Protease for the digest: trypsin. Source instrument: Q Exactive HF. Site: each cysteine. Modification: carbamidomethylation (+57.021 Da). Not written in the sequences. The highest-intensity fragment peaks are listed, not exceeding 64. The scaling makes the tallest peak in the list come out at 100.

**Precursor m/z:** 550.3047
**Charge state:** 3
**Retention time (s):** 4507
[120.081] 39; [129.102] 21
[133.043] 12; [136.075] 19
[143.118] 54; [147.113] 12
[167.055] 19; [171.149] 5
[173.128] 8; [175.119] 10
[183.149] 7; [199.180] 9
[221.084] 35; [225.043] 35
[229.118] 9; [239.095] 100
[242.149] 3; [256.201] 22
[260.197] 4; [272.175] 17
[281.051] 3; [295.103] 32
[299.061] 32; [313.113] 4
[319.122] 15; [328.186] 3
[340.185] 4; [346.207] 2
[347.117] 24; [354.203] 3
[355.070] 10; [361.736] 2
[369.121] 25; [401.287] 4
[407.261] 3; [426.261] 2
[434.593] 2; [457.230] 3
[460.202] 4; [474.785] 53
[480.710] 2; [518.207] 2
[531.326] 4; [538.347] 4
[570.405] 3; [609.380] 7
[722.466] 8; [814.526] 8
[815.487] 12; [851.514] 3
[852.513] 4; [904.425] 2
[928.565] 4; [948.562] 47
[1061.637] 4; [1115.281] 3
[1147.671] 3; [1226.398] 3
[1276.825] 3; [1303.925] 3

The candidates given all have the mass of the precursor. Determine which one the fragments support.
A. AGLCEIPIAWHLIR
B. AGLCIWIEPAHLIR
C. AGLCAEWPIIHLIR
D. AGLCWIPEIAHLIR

Select D (AGLCWIPEIAHLIR). Counting the matched b and y ions gives 4 for A, 7 for B, 4 for C and 13 for D.

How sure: 0.99
Identified fragments: y1 175.12 | y3 401.29 | y4 538.35 | y5 609.38 | y6 722.47 | y6²⁺ 361.74 | y7 851.51 | y7²⁺ 426.26 | y8 948.56 | y8²⁺ 474.79 | y9 1061.64 | y9²⁺ 531.33 | b3 242.15 | imm C(cam) 133.04